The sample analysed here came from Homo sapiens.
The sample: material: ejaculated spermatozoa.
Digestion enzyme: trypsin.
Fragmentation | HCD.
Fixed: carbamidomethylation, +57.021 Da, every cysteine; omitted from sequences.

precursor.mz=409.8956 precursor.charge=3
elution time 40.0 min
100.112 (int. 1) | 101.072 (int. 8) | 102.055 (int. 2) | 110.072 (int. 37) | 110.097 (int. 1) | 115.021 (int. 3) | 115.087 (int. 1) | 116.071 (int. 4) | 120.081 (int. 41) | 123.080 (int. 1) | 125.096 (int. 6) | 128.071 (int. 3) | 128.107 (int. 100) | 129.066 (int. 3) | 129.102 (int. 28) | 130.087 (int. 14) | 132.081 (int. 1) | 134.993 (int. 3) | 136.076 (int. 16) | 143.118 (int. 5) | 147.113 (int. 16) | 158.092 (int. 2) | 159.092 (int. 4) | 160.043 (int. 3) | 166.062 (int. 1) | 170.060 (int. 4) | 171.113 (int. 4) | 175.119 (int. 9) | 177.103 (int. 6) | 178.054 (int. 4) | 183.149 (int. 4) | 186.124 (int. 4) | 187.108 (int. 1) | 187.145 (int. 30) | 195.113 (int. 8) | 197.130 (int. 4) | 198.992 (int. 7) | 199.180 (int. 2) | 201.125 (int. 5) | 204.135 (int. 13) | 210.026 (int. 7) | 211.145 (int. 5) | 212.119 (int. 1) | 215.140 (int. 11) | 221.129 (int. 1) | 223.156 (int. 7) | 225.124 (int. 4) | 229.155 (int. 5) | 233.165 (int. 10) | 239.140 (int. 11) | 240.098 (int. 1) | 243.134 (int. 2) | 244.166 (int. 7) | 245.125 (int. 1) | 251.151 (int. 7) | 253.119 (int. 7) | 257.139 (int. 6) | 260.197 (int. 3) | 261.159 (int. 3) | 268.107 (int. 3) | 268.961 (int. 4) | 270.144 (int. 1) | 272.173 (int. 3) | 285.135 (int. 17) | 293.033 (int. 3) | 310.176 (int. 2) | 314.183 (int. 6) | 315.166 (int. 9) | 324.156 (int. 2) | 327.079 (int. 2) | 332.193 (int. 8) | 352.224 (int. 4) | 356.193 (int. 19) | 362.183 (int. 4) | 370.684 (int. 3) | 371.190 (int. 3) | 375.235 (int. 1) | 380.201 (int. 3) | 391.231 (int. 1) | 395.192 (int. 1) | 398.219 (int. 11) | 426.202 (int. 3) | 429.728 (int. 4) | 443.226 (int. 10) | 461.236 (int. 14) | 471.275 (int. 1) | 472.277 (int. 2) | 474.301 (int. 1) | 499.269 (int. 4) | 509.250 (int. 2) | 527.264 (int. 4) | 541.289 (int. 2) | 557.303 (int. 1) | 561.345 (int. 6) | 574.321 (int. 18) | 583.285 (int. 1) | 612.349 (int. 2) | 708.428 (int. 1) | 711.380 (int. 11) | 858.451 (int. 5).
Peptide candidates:
  (ac)-LTLFHIEQGK	0.99
Calculated monoisotopic mass: 1226.6659 Da; Error: -0.8 ppm; Bond coverage: 7 of 9; Protein: Isoaspartyl peptidase/L-asparaginase (ASRGL1, Q7L266); Location: 233-242; Organism: Homo sapiens
What each peak is: 128.107 [a1]; 120.081 [imm F]; 110.072 [imm H]; 187.145 [internal-TL-CO]; 129.102 [y1-H2O]; 356.193 [y6^2]; 574.321 [y5]; 285.135 [internal-FH]; 147.113 [y1]; 461.236 [y4]; 130.087 [y1-NH3]; 204.135 [y2]; 215.140 [internal-TL]; 239.140 [b2-H2O]; 398.219 [internal-LFH]; 711.380 [y6]; 443.226 [y4-H2O]; 233.165 [internal-LF-CO]; 315.166 [y3-NH3]; 101.072 [imm Q]; 332.193 [y3]; 223.156 [internal-HI-CO]; 251.151 [internal-HI]; 314.183 [y3-H2O]; 257.139 [internal-FH-CO]; 858.451 [y7]; 229.155 [a2]; 197.130 [internal-TL-H2O]; 186.124 [y2-H2O]; 429.728 [y7^2]; 352.224 [b3-H2O]; 225.124 [internal-IE-H2O]; 527.264 [internal-FHIE]; 499.269 [internal-TLFH]; 261.159 [internal-LF]; 102.055 [imm E]; 243.134 [internal-IE]; 541.289 [b9^2]; 187.108 [y2-NH3]